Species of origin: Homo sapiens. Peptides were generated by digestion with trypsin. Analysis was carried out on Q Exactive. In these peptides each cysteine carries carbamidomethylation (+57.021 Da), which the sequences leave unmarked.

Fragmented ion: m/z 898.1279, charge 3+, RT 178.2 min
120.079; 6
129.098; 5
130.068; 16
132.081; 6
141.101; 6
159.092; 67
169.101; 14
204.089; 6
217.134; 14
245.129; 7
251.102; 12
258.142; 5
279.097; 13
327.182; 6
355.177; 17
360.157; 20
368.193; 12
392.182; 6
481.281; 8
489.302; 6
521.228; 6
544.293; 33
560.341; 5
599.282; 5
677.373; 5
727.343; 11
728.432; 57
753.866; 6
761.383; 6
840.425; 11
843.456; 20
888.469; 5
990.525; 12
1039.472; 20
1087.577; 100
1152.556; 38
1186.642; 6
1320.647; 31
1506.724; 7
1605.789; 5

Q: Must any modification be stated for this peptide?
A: Negative.

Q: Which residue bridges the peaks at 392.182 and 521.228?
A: The peaks are 129.046 apart, matching glutamate (E) with residue mass 129.043.

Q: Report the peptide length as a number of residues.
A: Length: 23 residues.

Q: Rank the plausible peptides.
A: DYIEFNKEIPAWVPFDPAAQITK
Confidence: 0.99

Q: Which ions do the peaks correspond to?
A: 120.079 imm(F); 159.092 imm(W); 217.134 int. PF-CO; 245.129 int. PF; 251.102 a2+; 279.097 b2+; 355.177 int. PAW; 360.157 int. PFD; 368.193 int. PAAQ; 392.182 b3+; 489.302 y4+; 521.228 b4+; 544.293 y10++; 560.341 y5+; 599.282 int. PFDPAA; 728.432 y7+; 753.866 b12++; 843.456 y8+; 990.525 y9+; 1039.472 b8+; 1087.577 y10+; 1152.556 b9+; 1186.642 y11+; 1320.647 b11+; 1506.724 b12+; 1605.789 b13+